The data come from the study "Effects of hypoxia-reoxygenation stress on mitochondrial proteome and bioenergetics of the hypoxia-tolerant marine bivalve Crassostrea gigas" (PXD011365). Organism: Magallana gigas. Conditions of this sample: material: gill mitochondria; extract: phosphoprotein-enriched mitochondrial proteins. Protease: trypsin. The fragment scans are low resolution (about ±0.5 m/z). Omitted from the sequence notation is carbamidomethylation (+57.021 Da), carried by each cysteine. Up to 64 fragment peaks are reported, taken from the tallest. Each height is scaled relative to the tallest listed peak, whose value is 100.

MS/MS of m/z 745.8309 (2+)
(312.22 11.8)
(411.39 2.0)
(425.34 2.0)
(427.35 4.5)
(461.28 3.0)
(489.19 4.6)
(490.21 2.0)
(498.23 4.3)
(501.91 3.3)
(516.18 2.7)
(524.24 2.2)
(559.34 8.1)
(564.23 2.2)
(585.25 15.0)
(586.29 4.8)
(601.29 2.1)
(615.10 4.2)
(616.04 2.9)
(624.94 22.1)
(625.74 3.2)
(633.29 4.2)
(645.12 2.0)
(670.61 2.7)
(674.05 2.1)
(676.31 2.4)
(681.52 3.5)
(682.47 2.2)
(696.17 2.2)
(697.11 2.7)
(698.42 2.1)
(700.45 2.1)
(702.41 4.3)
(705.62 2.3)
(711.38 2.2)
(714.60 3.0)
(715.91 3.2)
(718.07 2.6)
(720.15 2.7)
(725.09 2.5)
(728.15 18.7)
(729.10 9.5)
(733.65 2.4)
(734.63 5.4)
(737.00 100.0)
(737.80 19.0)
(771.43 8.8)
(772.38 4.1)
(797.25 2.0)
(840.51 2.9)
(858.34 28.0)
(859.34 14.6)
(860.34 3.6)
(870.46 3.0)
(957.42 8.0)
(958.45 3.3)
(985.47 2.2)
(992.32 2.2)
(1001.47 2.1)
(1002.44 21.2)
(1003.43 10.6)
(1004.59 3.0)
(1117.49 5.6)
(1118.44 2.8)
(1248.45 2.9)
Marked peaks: y2 +HR = 312.22, y3 +D = 427.35, y4 +A = 498.23, y5 +S = 585.25, y6 +W = 771.43, y7 +S = 858.34, y8 +V = 957.42, y9 +C = 1117.49, y9++ = 559.34, y10 +M = 1248.45, y10++ = 624.94, b5 = 633.29, b4-H2O = 516.18, precursor-H2O++ = 737.00, y5 M+1 = 586.29, y6 M+1 = 772.38, y7 M+1 = 859.34, y8 M+1 = 958.45, y9 M+1 = 1118.44
Candidate: EIMCVSWSADHR (prob. 99%)
Modifications: only the fixed ones | Elemental formula: C62H95N19O20S2 | Calculated monoisotopic mass: 1489.6442 Da | Precursor mass error: +2.0 ppm | Share of listed intensity explained: 58% | Bonds covered: 9 of 11 | Observed mass: 1489.647 Da